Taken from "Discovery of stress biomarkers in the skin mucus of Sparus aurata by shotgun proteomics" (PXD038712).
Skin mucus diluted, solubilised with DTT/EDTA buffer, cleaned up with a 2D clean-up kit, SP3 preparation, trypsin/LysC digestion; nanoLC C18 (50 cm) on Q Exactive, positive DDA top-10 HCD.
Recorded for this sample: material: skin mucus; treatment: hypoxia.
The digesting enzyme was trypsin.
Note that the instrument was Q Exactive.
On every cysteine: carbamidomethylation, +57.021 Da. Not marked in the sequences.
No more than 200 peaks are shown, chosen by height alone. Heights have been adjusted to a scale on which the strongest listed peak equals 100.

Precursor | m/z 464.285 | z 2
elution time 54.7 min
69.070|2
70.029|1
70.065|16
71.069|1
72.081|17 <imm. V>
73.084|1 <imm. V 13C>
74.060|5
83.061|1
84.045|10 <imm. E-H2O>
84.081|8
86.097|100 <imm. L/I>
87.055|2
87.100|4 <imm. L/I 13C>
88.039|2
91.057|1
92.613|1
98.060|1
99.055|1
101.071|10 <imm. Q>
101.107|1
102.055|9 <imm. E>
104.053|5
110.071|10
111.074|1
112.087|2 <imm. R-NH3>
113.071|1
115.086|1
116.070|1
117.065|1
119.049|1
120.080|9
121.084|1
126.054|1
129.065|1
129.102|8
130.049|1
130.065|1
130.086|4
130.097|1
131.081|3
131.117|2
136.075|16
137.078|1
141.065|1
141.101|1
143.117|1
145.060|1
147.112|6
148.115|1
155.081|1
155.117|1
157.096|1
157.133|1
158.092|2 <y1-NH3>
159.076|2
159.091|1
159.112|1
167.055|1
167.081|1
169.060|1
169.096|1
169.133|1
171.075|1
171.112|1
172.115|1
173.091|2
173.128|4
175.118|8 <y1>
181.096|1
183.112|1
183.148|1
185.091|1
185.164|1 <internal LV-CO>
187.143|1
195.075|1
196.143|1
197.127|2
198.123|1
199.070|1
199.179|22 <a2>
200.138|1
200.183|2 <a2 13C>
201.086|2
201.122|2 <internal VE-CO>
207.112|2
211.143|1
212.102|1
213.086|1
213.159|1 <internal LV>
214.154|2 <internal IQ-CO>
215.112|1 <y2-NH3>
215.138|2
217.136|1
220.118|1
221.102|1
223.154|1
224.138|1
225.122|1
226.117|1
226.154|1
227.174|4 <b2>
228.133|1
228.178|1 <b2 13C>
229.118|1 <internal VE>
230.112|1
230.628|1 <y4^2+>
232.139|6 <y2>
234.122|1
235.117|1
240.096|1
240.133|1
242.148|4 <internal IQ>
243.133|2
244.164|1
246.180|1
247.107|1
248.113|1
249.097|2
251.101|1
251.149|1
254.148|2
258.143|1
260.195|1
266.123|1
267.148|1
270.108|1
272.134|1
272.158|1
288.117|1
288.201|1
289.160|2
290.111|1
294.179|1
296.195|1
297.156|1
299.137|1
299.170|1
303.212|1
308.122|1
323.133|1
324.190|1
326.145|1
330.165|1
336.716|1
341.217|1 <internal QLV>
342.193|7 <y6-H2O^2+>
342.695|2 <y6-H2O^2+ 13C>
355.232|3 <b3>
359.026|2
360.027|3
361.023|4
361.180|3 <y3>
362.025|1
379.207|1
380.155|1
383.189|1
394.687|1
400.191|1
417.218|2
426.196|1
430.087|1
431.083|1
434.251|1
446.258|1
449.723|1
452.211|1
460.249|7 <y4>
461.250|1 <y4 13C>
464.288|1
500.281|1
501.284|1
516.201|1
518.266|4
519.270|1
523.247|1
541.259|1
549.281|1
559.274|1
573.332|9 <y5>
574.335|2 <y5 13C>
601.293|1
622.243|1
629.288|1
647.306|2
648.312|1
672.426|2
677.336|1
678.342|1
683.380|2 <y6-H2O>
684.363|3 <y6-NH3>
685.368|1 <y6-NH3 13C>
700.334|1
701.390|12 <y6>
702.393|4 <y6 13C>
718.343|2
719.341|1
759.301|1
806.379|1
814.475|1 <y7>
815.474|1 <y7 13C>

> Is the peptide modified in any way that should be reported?
The answer is no.

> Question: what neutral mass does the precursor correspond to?
926.555 Da. Working: subtract the proton mass 1.00728 from the m/z, then multiply by 2.

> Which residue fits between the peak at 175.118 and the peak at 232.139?
Gap 57.021: glycine (G), residue mass 57.021.

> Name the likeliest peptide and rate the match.
IIQLVEGR 0.99

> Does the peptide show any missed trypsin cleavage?
Missed cleavages: none.

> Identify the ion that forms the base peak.
m/z 86.097 is labelled imm. L/I, which refers to the immonium ion of leucine or isoleucine.

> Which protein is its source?
3'(2'),5'-bisphosphate nucleotidase 1 (BPNT1, A0A671XM87), residues 253 to 260.

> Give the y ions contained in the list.
y1, y2, y3, y4, y5, y6 and y7.